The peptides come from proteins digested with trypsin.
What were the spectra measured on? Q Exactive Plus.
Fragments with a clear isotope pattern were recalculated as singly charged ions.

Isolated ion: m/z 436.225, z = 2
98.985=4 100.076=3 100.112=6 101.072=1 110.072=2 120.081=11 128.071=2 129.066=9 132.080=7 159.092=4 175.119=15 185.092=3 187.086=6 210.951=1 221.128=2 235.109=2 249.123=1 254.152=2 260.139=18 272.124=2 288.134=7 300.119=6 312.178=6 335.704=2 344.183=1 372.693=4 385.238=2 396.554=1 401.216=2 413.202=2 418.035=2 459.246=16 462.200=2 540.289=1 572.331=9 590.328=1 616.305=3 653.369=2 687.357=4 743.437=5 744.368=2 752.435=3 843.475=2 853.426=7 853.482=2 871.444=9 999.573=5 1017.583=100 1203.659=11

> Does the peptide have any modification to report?
Yes, this peptide has formylation on the N-terminus.

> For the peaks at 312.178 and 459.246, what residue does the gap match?
gap=147.068; residue=phenylalanine (F); residue mass=147.068

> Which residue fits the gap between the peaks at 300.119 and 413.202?
A residue mass of 113.084, that of leucine or isoleucine (L/I), matches the observed gap of 113.083.

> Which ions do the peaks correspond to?
ion	m/z
y1 +R	175.119
y2 +H	312.178
y3 +F	459.246
y4 +L	572.331
y5 +D	687.357
y5++	344.183
y6++ +G	372.693
b1 +(fo)-V	128.071
b2 +G	185.092
b3 +D	300.119
b4 +L	413.202
a1	100.076
a3	272.124
parent	871.444
imm H	110.072
imm F	120.081

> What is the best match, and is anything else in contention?
* (fo)-VGDLFHR [fairly confident, 90%]

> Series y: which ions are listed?
y1, y2, y3, y4, y5 and y6.

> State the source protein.
Adenylosuccinate synthetase (purA, Q9HUM6), residues 149 to 155.

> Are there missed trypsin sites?
Zero.